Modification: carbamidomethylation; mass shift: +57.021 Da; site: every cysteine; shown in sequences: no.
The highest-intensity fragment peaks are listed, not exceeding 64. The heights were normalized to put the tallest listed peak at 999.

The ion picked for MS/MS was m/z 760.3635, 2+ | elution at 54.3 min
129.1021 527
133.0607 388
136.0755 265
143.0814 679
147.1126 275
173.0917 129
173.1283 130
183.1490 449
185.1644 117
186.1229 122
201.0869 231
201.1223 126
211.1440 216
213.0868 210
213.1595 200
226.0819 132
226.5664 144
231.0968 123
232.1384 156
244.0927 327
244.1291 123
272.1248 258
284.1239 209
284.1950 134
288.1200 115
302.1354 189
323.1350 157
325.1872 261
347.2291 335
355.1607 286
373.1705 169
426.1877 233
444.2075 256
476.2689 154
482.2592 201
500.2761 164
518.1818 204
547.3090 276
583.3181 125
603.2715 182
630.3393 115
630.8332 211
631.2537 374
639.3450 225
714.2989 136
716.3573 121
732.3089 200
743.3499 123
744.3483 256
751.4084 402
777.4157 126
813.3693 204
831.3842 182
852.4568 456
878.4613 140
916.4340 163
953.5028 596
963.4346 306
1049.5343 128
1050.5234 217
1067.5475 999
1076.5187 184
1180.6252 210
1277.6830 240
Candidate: AAETALGYCHITVN (confident, 99%)
Share of listed intensity explained: 25%
Bond coverage: 8 of 13
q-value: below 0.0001
Source protein: Serine hydroxymethyltransferase (glyA, H9UAC1)
Protein positions: 328-341
Organism: Fervidobacterium pennivorans
Neutral mass: 1518.712 Da
Peaks accounted for:
mz,ion
143.0814,b2
133.0607,y1
963.4346,y8
355.1607,b4-H2O
136.0755,imm. Y
272.1248,b3
444.2075,b5
284.1239,internal AET-H2O
518.1818,internal GYCH
302.1354,internal AET
1076.5187,y9
373.1705,b4
583.3181,y5
743.3499,y6
244.1291,a3

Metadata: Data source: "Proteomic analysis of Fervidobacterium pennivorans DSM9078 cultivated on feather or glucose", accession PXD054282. Sample source (organism): Fervidobacterium pennivorans DSM 9078. Peptides were produced with trypsin as the protease. Analysis was carried out on Orbitrap Exploris 480.